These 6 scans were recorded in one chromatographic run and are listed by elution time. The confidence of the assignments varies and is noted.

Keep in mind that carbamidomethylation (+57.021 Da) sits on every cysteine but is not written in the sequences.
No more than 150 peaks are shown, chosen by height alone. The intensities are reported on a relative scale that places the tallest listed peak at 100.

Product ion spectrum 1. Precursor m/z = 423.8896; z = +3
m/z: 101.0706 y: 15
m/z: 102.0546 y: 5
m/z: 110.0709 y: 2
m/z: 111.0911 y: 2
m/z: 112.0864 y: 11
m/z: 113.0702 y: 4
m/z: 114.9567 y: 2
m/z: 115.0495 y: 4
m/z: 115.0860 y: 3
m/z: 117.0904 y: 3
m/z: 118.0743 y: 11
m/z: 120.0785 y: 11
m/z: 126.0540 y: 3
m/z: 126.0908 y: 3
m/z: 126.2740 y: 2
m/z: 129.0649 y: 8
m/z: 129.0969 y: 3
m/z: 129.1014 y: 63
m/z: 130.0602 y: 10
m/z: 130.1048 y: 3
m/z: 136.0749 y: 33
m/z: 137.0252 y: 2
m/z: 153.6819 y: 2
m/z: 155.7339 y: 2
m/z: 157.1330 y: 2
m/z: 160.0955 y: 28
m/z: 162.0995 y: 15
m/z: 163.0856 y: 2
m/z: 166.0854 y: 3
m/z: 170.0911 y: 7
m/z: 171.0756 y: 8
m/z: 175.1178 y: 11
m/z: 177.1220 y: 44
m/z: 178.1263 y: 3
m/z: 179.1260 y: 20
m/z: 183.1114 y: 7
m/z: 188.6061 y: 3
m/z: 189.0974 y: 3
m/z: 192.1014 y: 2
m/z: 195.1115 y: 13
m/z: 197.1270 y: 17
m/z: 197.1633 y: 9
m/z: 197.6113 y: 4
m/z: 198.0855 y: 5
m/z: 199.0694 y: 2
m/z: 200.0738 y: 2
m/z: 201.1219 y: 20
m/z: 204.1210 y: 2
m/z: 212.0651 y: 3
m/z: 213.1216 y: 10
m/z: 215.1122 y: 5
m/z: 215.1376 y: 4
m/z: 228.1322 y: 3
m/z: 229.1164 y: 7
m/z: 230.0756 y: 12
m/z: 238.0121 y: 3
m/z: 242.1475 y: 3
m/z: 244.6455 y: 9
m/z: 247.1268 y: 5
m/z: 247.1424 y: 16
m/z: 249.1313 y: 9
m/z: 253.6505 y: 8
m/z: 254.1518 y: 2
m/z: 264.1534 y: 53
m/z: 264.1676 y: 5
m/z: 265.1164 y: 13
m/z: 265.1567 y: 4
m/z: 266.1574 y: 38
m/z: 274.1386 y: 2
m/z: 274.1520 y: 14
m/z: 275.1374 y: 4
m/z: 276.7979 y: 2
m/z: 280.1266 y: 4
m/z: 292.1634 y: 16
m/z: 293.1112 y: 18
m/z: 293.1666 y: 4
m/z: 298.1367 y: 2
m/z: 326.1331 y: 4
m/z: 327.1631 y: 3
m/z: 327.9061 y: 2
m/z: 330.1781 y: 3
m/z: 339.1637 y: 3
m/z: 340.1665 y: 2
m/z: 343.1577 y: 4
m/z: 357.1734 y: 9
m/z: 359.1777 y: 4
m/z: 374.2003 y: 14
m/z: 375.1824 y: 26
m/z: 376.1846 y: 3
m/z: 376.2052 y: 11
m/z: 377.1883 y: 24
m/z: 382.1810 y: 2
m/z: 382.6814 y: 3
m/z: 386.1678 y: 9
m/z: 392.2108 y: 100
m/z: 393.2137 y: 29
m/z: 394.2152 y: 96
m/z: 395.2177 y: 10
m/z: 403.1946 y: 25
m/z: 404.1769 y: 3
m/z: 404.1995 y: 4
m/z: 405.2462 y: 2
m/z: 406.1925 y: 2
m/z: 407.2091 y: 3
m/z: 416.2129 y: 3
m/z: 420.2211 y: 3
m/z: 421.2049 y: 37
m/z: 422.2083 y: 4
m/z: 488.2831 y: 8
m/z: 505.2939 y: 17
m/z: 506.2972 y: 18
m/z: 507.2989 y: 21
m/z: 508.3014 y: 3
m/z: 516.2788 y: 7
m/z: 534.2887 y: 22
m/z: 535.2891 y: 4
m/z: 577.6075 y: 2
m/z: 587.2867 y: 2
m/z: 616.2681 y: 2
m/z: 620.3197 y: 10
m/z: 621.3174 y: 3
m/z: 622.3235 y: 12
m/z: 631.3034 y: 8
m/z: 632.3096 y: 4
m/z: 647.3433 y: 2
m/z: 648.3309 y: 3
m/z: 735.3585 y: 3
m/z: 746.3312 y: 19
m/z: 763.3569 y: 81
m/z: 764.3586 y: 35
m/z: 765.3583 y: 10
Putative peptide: none found

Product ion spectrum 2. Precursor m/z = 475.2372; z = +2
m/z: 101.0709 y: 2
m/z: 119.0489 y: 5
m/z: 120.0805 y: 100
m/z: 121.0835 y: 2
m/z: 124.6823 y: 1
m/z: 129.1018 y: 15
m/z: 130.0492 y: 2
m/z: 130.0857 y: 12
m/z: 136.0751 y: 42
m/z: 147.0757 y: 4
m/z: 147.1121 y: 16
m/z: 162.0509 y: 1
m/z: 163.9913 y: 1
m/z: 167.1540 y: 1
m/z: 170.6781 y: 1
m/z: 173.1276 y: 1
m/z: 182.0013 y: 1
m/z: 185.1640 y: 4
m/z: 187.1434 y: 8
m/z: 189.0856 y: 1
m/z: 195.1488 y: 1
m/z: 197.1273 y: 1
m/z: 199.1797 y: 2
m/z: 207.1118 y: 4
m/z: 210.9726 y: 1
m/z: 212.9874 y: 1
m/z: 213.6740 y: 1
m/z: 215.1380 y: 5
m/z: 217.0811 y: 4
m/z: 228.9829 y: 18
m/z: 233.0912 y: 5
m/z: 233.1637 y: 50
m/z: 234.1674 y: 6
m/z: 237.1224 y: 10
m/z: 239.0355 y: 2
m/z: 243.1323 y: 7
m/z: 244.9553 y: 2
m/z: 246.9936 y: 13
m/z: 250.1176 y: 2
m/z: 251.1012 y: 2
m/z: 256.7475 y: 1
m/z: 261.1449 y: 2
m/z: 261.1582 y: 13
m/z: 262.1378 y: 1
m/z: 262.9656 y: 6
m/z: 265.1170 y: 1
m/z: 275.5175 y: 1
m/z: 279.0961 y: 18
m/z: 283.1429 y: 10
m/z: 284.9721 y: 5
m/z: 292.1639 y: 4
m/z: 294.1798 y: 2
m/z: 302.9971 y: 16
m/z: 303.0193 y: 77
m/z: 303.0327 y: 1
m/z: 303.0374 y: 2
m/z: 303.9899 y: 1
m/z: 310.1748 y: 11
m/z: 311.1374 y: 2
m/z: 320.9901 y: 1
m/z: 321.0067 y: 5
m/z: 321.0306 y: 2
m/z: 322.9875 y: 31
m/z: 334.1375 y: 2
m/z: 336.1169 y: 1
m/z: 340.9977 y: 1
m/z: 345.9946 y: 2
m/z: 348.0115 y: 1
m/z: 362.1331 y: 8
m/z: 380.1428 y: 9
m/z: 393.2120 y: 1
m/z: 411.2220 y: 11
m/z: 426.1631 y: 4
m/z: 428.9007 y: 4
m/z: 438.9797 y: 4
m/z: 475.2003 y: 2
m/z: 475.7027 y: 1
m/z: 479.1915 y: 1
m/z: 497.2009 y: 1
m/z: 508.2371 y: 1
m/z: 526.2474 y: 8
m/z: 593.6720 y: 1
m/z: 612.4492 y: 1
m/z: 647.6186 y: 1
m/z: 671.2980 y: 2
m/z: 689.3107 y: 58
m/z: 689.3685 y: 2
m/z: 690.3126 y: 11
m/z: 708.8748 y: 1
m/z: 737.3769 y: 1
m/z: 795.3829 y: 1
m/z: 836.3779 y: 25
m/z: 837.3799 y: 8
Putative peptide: LFYDTYK (almost certain, 98%)
Fragment ions:
- 147.1121: y1
- 310.1748: y2
- 411.2220: y3
- 526.2474: y4
- 689.3107: y5
- 836.3779: y6
- 261.1582: b2
- 129.1018: y1-18
- 130.0857: y1-17
- 292.1639: y2-18
- 393.2120: y3-18
- 508.2371: y4-18
- 671.2980: y5-18
- 233.1637: a2
- 189.0856: int DT-28
- 217.0811: int DT
- 237.1224: int TY-28
- 251.1012: int YD-28
- 265.1170: int TY
- 279.0961: int YD
- 283.1429: int FY-28
- 311.1374: int FY
- 362.1331: int YDT-18
- 380.1428: int YDT
- 426.1631: int FYD
- 120.0805: Imm-F
- 136.0751: Imm-Y
- 121.0835: Imm-F iso1
- 234.1674: a2 iso1
- 690.3126: y5 iso1
- 837.3799: y6 iso1

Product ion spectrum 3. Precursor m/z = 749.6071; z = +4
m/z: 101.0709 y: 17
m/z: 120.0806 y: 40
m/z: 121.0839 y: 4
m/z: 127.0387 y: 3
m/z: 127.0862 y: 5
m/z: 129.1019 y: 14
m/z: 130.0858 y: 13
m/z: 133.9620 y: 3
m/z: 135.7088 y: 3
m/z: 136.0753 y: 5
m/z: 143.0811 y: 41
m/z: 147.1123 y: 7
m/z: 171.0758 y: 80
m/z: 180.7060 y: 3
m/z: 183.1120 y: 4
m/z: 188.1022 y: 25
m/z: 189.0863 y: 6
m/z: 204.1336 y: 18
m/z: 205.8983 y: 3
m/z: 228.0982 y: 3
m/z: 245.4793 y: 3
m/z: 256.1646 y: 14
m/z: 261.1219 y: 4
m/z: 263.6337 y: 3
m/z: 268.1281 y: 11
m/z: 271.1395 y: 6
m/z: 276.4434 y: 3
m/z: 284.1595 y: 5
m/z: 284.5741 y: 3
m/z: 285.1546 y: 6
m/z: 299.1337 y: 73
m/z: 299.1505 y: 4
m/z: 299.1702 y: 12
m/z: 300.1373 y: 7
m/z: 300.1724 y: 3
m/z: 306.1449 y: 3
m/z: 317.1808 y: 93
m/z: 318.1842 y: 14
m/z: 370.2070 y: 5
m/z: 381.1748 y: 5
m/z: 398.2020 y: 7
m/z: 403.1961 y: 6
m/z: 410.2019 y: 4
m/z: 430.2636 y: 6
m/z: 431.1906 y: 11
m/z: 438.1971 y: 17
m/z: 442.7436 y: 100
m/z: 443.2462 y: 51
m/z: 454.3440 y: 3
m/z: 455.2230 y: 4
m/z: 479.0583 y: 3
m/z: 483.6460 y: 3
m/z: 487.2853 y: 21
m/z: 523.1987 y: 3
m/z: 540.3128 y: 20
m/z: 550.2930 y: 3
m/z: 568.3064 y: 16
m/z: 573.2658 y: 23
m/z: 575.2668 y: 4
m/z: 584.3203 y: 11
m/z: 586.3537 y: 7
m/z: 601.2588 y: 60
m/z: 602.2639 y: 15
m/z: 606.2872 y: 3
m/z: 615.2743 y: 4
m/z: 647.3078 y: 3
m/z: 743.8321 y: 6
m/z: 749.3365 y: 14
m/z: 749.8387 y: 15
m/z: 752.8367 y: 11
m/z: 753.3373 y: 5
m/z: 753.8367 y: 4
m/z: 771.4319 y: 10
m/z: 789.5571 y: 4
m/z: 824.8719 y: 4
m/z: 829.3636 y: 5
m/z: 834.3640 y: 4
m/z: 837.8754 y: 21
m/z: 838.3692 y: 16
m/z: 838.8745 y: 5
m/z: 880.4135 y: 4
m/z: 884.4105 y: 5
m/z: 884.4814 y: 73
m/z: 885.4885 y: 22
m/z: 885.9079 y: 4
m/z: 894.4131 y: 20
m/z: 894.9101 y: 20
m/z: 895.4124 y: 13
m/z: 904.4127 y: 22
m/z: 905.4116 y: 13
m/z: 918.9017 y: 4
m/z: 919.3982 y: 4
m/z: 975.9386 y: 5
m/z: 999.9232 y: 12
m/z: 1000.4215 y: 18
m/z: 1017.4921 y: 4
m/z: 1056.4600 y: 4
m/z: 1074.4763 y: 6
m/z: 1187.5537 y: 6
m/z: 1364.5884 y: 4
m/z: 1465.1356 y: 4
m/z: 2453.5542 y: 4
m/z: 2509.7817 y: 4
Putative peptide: none found

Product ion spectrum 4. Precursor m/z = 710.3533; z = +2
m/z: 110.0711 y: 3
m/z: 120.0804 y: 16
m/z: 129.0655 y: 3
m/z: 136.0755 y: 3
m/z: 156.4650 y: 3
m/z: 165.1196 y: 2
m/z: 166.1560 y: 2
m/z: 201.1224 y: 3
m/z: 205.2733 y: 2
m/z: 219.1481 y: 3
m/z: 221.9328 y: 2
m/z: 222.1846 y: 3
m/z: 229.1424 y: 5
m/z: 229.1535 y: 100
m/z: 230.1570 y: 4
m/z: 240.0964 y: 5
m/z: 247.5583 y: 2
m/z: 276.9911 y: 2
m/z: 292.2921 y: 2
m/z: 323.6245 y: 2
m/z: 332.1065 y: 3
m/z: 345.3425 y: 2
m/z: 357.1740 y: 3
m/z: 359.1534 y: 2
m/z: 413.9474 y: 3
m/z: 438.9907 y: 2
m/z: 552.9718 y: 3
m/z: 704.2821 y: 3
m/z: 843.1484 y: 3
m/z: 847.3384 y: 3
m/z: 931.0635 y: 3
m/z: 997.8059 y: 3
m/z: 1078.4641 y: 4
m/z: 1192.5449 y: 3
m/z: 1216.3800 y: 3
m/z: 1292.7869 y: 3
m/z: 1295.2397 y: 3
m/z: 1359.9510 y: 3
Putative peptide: none found

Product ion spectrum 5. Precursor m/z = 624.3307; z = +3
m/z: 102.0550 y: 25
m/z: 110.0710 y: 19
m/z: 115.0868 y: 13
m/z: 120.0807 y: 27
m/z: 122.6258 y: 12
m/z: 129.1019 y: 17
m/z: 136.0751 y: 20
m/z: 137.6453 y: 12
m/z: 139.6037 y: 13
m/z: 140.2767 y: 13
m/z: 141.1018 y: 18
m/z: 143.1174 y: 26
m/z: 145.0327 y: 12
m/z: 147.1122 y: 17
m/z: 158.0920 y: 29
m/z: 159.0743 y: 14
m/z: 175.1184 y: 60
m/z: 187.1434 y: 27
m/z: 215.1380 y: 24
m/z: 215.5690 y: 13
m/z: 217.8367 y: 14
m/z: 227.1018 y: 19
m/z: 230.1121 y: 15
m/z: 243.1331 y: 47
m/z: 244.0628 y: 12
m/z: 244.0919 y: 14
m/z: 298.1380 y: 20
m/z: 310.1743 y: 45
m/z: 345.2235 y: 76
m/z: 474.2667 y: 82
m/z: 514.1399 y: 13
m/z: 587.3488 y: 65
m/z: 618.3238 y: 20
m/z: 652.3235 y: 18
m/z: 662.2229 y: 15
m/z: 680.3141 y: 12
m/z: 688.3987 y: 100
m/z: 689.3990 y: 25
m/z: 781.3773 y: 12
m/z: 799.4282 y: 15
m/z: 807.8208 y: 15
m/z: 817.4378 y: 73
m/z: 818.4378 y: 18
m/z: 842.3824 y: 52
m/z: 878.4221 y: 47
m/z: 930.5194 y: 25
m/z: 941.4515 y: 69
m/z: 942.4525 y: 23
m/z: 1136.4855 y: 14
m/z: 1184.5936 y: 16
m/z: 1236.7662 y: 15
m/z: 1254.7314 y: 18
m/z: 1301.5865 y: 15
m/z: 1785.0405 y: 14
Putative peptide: unassigned

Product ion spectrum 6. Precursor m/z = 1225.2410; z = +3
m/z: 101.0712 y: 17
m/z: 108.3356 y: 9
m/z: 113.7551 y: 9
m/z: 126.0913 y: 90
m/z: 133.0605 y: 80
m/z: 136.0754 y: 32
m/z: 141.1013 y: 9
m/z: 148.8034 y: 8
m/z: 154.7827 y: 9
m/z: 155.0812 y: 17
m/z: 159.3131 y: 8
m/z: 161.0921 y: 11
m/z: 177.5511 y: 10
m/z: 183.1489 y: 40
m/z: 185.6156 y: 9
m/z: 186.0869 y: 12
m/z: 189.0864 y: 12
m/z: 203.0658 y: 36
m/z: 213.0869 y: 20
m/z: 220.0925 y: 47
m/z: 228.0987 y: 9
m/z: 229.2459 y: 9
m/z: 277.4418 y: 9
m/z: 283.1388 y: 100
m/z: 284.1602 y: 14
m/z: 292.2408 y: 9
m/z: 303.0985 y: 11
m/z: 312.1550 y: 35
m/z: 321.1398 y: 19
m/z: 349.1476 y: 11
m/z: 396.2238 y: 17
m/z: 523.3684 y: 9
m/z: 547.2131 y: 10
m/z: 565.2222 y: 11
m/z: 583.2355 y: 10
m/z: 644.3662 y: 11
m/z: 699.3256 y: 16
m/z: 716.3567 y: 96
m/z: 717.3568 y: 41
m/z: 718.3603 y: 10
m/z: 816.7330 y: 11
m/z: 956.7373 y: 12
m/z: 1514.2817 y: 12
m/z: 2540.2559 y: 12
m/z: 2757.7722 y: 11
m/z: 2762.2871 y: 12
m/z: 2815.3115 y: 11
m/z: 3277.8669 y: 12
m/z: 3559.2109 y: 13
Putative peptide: none found

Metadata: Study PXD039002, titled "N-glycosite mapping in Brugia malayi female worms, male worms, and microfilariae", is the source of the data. The sample derives from Brugia malayi. Sample details: material: whole worms; time: adult female; treatment: PNGase F deglycosylation in 18O water; extract: total tryptic peptides (no enrichment). Peptides were produced with trypsin as the protease. For these measurements the instrument was Q Exactive and fragmentation was done by HCD.